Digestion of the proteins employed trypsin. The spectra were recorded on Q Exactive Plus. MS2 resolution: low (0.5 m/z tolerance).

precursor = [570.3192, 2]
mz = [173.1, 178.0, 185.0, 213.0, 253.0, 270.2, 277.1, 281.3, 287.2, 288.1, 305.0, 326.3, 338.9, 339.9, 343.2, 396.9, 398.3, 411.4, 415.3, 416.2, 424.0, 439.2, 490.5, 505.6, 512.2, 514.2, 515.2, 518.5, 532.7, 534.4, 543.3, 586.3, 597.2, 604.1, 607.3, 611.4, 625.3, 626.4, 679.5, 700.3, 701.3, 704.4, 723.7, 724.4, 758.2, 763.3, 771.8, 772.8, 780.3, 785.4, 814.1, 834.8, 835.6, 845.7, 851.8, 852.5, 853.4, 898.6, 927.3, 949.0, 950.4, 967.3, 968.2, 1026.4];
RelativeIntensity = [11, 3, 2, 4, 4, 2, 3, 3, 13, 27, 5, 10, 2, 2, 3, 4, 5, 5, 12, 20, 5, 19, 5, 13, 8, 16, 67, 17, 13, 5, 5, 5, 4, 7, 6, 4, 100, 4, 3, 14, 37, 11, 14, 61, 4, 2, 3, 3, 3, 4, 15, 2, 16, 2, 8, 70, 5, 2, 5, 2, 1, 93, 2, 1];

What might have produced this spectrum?
VLLIDAVQDPG
Conf.: confident, 99%

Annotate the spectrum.
ion	m/z
y2	173.1
a2	185.0
b2	213.0
y3	288.1
b3	326.3
y4-H2O	398.3
a4	411.4
y4	416.2
b4	439.2
y5	515.2
y6	586.3
b6-H2O	607.3
b6	625.3
b6 M+1	626.4
y7	701.3
b7	724.4
y8	814.1
b8-NH3	835.6
b8	852.5
b8 M+1	853.4
y9	927.3
b9-NH3	950.4
b9	967.3
b9 M+1	968.2